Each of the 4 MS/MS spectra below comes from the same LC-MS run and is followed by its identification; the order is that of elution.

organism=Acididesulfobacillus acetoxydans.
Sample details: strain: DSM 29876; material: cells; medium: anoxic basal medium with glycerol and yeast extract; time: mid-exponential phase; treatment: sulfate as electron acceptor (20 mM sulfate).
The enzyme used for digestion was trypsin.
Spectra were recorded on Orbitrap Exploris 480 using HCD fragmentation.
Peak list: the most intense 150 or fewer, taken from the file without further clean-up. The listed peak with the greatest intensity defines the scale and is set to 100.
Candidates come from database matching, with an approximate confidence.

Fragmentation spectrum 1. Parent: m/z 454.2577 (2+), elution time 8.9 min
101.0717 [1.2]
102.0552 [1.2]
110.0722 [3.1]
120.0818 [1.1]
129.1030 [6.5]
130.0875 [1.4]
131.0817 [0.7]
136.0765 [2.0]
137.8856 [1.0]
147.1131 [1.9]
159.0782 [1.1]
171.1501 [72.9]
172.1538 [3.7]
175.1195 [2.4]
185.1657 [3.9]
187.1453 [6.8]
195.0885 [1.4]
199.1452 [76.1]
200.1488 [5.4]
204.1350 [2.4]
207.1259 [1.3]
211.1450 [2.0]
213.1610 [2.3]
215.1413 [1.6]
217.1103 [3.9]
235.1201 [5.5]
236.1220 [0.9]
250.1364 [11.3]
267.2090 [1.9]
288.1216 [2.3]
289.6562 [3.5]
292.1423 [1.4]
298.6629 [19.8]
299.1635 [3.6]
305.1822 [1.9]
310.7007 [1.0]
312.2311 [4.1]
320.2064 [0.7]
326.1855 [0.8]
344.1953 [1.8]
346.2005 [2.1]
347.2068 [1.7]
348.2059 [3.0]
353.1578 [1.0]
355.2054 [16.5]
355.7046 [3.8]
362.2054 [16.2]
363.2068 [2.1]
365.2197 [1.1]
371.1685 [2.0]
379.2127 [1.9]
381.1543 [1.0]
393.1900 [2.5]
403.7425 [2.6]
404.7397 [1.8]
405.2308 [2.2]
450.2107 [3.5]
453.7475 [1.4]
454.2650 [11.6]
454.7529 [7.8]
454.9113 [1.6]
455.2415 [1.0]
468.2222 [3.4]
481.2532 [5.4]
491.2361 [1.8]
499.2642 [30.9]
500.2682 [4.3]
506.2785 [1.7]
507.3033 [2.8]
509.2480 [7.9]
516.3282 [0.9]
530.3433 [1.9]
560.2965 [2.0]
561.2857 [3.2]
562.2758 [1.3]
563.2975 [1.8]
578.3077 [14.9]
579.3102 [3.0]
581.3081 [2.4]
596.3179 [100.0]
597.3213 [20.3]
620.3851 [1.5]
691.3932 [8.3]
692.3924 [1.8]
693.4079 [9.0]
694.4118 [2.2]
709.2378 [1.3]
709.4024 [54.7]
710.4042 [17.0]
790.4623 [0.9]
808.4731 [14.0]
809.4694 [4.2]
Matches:
#1 TGEIKGFR (prob. 90%)
Annotated peaks:
175.1195,y1
379.2127,y3
507.3033,y4
620.3851,y5
310.7007,y5++
159.0782,b2
288.1216,b3
131.0817,a2
102.0552,immonium E
120.0818,immonium F

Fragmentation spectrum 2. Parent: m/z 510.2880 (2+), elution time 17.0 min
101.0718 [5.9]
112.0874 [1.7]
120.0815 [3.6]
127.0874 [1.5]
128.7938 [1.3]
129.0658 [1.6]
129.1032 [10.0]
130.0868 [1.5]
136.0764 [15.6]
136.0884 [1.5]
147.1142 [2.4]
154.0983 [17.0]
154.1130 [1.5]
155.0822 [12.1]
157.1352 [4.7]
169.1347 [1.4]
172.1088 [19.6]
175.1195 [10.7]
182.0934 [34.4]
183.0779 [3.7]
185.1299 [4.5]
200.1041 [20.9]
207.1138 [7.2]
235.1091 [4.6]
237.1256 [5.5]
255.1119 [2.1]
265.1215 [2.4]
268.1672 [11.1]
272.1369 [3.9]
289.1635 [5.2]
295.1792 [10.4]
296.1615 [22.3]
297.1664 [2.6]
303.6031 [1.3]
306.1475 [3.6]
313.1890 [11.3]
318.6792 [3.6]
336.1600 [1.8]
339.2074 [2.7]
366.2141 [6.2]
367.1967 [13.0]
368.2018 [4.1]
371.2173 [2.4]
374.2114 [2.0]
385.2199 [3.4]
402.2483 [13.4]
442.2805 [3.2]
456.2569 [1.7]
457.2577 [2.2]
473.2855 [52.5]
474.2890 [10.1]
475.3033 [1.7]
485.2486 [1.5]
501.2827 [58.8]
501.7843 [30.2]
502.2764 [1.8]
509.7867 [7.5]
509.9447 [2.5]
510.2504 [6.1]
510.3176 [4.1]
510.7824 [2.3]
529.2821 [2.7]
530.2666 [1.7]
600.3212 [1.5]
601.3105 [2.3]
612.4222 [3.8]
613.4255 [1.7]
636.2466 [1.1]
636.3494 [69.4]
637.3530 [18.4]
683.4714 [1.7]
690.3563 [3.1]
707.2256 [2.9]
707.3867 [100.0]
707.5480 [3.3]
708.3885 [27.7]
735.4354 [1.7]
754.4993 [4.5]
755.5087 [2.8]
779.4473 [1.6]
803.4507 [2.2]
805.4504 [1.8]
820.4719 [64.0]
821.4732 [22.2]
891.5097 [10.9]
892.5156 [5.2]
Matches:
#1 QAIAYALNR (prob. 99%)
Annotated peaks:
175.1195,y1
289.1635,y2
402.2483,y3
473.2855,y4
636.3494,y5
318.6792,y5++
707.3867,y6
820.4719,y7
891.5097,y8
200.1041,b2
313.1890,b3
272.1369,y2-NH3
385.2199,y3-NH3
456.2569,y4-NH3
690.3563,y6-NH3
803.4507,y7-NH3
182.0934,b2-H2O
183.0779,b2-NH3
295.1792,b3-H2O
296.1615,b3-NH3
366.2141,b4-H2O
367.1967,b4-NH3
529.2821,b5-H2O
530.2666,b5-NH3
600.3212,b6-H2O
101.0718,a1
172.1088,a2
501.2827,precursor-H2O++
157.1352,int AI-CO
185.1299,int AI
207.1138,int AY-CO
235.1091,int AY
306.1475,int AYA
112.0874,immonium R-NH3
136.0764,immonium Y
297.1664,b3-NH3 isotope
368.2018,b4-NH3 isotope
474.2890,y4 isotope
501.7843,precursor-H2O++ isotope
637.3530,y5 isotope
708.3885,y6 isotope
821.4732,y7 isotope
892.5156,y8 isotope

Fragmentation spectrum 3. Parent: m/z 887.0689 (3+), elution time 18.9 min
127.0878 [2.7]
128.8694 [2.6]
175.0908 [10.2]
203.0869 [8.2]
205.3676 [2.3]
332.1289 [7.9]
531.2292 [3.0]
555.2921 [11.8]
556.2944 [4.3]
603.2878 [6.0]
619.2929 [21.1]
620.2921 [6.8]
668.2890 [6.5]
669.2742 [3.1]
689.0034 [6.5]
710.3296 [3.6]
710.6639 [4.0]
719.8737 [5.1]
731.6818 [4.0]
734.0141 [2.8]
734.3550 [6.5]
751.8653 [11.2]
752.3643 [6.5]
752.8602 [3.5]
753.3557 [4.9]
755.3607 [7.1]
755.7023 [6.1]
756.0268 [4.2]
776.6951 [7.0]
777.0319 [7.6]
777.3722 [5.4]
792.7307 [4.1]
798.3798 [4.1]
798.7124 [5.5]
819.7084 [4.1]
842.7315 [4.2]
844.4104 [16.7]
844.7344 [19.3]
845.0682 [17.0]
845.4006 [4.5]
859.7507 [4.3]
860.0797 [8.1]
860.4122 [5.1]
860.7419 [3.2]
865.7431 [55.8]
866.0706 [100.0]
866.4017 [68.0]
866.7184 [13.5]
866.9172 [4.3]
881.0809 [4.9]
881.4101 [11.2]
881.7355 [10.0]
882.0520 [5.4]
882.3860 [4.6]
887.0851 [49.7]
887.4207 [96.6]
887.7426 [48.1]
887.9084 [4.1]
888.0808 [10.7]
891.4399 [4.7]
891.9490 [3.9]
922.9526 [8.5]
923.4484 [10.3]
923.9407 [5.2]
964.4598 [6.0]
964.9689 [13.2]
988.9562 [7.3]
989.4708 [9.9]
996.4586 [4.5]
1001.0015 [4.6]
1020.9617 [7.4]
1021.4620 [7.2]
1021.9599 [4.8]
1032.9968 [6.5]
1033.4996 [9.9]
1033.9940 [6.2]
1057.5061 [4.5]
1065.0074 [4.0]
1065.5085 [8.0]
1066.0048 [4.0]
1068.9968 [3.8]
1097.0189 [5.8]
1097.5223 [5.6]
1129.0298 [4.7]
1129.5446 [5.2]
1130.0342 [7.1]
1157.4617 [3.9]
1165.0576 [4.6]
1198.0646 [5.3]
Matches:
#1 AMEAGAHM[+15.9949]INDQWGLQRDPEM[+15.9949]AR (prob. 90%)
Annotated peaks:
619.2929,y5
751.8653,y12++
922.9526,y15++
996.4586,y16++
1065.0074,y17++
1129.0298,y19++
776.6951,y20+++
819.7084,y21+++
203.0869,b2
332.1289,b3
531.2292,b6
668.2890,b7
1157.4617,b11
1020.9617,b18++
555.2921,y5-CH4SO
719.8737,y12-CH4SO++
1032.9968,y17-CH4SO++
175.0908,a2
865.7431,precursor-CH4SO+++
881.0809,precursor-H2O+++
881.4101,precursor-NH3+++
556.2944,y5-CH4SO isotope
620.2921,y5 isotope
752.3643,y12++ isotope
752.8602,y12++ 2nd isotope
753.3557,y12++ 3rd isotope
777.0319,y20+++ isotope
777.3722,y20+++ 2nd isotope
866.0706,precursor-CH4SO+++ isotope
866.4017,precursor-CH4SO+++ 2nd isotope
923.4484,y15++ isotope
1021.4620,b18++ isotope
1021.9599,b18++ 2nd isotope
1033.4996,y17-CH4SO++ isotope
1033.9940,y17-CH4SO++ 2nd isotope
1065.5085,y17++ isotope
1066.0048,y17++ 2nd isotope

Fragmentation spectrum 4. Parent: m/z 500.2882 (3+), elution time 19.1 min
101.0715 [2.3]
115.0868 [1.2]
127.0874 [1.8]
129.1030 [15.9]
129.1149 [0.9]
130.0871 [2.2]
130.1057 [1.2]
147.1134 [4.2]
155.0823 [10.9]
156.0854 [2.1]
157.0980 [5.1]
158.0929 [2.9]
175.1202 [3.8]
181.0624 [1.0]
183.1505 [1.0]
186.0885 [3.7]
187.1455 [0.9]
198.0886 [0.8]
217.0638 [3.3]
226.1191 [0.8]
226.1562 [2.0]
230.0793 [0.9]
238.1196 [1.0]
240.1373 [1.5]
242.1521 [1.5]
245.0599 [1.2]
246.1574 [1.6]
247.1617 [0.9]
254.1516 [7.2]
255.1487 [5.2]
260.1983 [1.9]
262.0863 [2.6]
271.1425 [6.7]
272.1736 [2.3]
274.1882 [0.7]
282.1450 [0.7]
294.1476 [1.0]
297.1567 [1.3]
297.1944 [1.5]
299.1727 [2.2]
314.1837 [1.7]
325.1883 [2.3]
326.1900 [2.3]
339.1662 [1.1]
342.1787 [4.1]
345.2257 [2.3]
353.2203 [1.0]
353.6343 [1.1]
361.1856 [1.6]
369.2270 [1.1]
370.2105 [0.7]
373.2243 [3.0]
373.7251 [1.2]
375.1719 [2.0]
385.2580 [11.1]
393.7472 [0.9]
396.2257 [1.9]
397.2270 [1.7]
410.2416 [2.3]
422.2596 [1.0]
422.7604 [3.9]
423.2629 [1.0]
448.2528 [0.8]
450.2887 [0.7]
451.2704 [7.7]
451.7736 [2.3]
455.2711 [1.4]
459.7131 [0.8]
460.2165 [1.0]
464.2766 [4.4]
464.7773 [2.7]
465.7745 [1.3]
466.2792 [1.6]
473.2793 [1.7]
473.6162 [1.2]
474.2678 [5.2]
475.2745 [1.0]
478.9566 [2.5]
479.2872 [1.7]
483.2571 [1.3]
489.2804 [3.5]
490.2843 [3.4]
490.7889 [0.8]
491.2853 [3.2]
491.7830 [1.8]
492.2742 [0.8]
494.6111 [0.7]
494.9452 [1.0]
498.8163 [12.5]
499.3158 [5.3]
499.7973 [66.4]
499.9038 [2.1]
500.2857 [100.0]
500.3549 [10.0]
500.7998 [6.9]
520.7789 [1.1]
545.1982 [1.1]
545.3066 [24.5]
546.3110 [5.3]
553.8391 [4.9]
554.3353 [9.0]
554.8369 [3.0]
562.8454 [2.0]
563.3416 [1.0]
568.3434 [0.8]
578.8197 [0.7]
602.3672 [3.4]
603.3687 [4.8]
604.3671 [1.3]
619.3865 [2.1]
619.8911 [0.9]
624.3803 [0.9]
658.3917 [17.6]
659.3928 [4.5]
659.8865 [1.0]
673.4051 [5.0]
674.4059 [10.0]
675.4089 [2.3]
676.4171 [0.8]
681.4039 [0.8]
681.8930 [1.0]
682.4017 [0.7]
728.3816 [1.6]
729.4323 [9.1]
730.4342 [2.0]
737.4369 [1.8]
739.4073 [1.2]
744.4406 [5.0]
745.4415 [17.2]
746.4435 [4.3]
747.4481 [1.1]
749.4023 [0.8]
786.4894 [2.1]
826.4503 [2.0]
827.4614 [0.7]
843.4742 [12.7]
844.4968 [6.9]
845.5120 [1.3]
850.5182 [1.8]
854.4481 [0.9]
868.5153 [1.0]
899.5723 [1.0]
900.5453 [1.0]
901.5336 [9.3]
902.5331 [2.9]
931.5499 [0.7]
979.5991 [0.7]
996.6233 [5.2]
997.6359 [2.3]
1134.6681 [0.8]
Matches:
#1 M[+15.9949]NIQPLGDRVVIK (prob. 90%)
Annotated peaks:
147.1134,y1
260.1983,y2
786.4894,y7
393.7472,y7++
899.5723,y8
450.2887,y8++
996.6233,y9
562.8454,y10++
619.3865,y11++
262.0863,b2
375.1719,b3
129.1030,y1-H2O
130.0871,y1-NH3
979.5991,y9-NH3
553.8391,y10-H2O++
554.3353,y10-NH3++
198.0886,b2-CH4SO
245.0599,b2-NH3
478.9566,precursor-CH4SO+++
494.6111,precursor-NH3+++
500.2857,precursor+++
101.0715,immonium Q
129.1149,immonium R
130.1057,y1-H2O isotope
479.2872,precursor-CH4SO+++ isotope
494.9452,precursor-NH3+++ isotope
554.8369,y10-NH3++ isotope
563.3416,y10++ isotope
619.8911,y11++ isotope
Likely interfering peptide: GVNALAEAVR/2 at m/z 500.28, with b2 157.0980, y1 175.1202, b3 271.1425, y2 274.1882, b4 342.1787, y3 345.2257, y4 474.2678, y5 545.3066, y6 658.3917, y7 729.4323, y8 843.4742